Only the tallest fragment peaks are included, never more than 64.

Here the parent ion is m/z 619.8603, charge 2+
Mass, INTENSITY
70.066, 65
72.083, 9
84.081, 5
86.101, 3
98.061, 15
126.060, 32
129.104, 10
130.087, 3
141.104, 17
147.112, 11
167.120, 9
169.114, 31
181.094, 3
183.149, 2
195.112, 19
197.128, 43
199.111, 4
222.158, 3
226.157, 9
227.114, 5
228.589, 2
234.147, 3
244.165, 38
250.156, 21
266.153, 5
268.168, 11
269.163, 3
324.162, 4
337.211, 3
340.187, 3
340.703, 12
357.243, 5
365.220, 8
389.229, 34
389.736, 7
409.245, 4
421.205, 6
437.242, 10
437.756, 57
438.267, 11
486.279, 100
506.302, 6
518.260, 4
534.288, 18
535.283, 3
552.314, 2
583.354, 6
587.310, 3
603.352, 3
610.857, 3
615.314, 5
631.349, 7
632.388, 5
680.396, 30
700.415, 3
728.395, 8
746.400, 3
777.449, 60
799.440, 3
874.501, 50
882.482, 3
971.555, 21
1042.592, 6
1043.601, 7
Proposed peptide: VPAPPPPPELPK
Chance of being right: 0.99
PTMs: none
Calculated mass: 1237.7071 Da
Precursor mass error: -0.8 ppm
Bond coverage: 9 of 11
Source protein: Arginine-glutamic acid dipeptide repeats protein-like (LOC107964018, A0A7M7IEG4)
Taxon: Apis mellifera
Precursor neutral mass: 1237.706 Da
Order not shown by the fragments: V1-P2, P8-E9
Peak annotations:
70.066: imm(P)
72.083: imm(V)
84.081: imm(K-NH3)
129.104: y(1)-H2O
130.087: y(1)-NH3
147.112: y(1)
167.120: PP-CO internal
195.112: PP internal
197.128: b(2)
226.157: y(2)-H2O
244.165: y(2)
250.156: b(3)-H2O
266.153: PAP internal
268.168: b(3)
340.187: PEL internal
340.703: y(6) 2+
357.243: y(3)
365.220: b(4)
389.229: y(7) 2+
389.736: y(7) 2+ isotope
421.205: PPPE internal
437.242: PPEL internal
437.756: y(8) 2+
518.260: PPPPE internal
534.288: PPPEL internal
535.283: PPPEL internal isotope
583.354: y(5)
610.857: parent-H2O 2+
615.314: PPPPPE internal
631.349: PPPPEL internal
680.396: y(6)
777.449: y(7)
874.501: y(8)
882.482: b(9)
971.555: y(9)
1042.592: y(10)
1043.601: y(10) isotope

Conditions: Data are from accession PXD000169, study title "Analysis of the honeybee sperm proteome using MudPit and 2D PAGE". Organism: Apis mellifera. The sample: material: sperm; time: adult male, 2-3 weeks after emergence; method: MudPIT, strong cation exchange then C18, Agilent QTOF. The protease used was trypsin.